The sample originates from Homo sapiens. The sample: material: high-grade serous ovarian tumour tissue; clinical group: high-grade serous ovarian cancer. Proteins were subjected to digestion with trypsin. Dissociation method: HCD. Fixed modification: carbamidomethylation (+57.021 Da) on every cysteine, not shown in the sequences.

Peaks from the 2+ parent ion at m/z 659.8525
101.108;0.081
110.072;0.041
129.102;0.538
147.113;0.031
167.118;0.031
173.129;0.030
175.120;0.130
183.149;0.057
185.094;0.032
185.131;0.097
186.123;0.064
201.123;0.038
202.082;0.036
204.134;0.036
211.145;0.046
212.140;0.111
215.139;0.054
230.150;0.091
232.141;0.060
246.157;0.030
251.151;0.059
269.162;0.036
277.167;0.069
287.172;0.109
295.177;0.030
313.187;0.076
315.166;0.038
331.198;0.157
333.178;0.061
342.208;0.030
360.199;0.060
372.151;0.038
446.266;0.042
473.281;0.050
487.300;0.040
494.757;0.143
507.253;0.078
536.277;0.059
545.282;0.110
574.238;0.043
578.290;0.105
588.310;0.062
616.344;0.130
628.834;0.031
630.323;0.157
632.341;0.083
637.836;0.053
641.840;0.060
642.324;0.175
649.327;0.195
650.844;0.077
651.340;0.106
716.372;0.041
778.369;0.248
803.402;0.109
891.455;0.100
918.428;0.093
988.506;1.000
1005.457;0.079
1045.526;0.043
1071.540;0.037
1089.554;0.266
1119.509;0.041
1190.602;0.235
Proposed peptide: KTTPIEAASSGTR, 0.99
Modifications: none | Elemental formula: C54H95N17O21 | Calculated mass: 1317.6888 Da | Error: +1.2 ppm | Backbone bonds with an ion: 9 of 12 | Species: Homo sapiens
Peak annotations: 101.108 = a1, 175.120 = y1, 183.149 = int(PI-28), 211.145 = int(PI), 212.140 = b2-18, 230.150 = b2, 313.187 = b3-18, 331.198 = b3, 494.757 = y10^2+, 507.253 = y5, 536.277 = y11-18^2+, 545.282 = y11^2+, 578.290 = y6, 649.327 = y7, 650.844 = p-18^2+, 651.340 = p-17^2+, 778.369 = y8, 891.455 = y9, 988.506 = y10, 1071.540 = y11-18, 1089.554 = y11, 1190.602 = y12